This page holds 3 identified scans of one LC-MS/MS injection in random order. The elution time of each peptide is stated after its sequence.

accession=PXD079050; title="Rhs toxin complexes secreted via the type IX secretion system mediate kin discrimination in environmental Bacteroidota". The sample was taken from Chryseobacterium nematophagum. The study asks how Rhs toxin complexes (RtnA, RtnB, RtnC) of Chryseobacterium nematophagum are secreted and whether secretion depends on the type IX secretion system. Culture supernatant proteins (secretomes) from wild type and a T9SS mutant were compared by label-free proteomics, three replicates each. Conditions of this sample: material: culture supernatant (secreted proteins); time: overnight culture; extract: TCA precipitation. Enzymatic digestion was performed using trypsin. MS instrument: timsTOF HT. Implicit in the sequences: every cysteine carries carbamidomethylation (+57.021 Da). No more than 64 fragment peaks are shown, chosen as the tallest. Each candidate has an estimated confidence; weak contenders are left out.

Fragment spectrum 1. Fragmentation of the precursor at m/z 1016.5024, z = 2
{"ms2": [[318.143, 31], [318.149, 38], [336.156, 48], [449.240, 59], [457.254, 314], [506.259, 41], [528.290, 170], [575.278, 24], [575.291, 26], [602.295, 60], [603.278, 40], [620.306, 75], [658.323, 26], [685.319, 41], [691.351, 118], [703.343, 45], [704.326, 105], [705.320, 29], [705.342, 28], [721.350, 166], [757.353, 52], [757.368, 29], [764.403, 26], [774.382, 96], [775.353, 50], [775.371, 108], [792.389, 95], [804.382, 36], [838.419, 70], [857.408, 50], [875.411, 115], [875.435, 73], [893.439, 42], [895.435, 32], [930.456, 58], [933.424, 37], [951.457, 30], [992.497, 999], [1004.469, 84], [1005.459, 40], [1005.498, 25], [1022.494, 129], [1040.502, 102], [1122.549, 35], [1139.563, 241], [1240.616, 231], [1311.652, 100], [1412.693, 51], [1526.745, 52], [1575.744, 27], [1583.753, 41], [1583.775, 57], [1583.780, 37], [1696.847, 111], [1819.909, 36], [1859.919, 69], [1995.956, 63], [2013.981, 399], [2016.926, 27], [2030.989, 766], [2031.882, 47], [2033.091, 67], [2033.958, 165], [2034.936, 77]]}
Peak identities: 318.143: b3-H2O, 336.156: b3, 449.240: b4, 457.254: y4, 506.259: b5, 528.290: y5, 602.295: b6-H2O, 603.278: b6-NH3, 620.306: b6, 691.351: y6, 703.343: b7-H2O, 704.326: b7-NH3, 721.350: b7, 774.382: b8-H2O, 775.353: b8-NH3, 792.389: b8, 838.419: y7, 875.435: b9-H2O, 893.439: b9, 895.435: y8, 930.456: y17++, 992.497: y9, 1022.494: b10-H2O, 1040.502: b10, 1122.549: y10-NH3, 1139.563: y10, 1240.616: y11, 1311.652: y12, 1412.693: y13, 1526.745: y14, 1575.744: b15, 1583.753: y15, 1696.847: y16, 1859.919: y17
Proposed peptide: ATYLGNTATFPGFYAPQGR
Match confidence: very high
RT: 47.0 min

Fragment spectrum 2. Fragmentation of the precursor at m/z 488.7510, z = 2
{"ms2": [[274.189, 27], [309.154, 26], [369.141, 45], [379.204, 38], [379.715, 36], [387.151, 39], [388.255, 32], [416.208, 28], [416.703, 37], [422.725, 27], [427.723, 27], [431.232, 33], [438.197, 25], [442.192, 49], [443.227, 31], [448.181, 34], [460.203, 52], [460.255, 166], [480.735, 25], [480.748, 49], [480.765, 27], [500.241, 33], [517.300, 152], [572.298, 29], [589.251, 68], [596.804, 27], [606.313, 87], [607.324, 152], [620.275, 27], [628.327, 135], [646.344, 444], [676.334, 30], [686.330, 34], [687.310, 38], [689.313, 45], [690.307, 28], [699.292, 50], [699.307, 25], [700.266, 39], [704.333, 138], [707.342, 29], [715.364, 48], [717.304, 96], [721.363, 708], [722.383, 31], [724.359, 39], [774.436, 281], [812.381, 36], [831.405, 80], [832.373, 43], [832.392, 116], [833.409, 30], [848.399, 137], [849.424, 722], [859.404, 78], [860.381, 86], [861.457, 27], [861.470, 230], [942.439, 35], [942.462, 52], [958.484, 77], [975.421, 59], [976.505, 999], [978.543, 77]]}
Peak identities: 369.141: int(EEQ-H2O), 379.204: y6-NH3++, 387.151: int(EEQ), 388.255: y3, 422.725: y7-NH3++, 431.232: y7++, 442.192: b4-H2O, 460.203: b4, 517.300: y4, 589.251: b5, 628.327: y5-H2O, 646.344: y5, 689.313: a6, 699.292: b6-H2O, 717.304: b6, 774.436: y6, 812.381: b7-H2O, 861.470: y7
Proposed peptide: DSKEEQLK
Match confidence: very high
RT: 17.9 min

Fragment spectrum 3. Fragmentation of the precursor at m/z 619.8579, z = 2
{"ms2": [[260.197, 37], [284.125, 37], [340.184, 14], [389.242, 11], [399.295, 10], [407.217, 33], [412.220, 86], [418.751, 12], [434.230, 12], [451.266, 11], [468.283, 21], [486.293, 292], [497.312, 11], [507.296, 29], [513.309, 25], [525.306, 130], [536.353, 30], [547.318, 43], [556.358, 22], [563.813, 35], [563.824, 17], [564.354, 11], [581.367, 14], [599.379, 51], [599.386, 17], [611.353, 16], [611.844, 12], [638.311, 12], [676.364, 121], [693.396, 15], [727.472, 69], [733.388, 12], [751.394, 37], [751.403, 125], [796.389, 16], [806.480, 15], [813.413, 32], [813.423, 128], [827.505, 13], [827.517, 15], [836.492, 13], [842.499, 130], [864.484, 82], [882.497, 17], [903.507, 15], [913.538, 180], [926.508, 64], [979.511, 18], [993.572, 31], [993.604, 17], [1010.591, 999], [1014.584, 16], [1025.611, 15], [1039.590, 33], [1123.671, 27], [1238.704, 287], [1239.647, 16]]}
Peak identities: 260.197: y2, 284.125: int(PAD), 340.184: int(IPE), 389.242: y3, 412.220: int(PADK), 468.283: y4-H2O, 486.293: y4, 525.306: int(PADKI), 581.367: y5-H2O, 599.379: y5, 727.472: y6, 842.499: y7, 913.538: y8, 979.511: b9, 993.572: y9-NH3, 1010.591: y9, 1123.671: y10, 1238.704: precursor
Proposed peptide: DIPADKIPELK
Match confidence: very high
RT: 38.5 min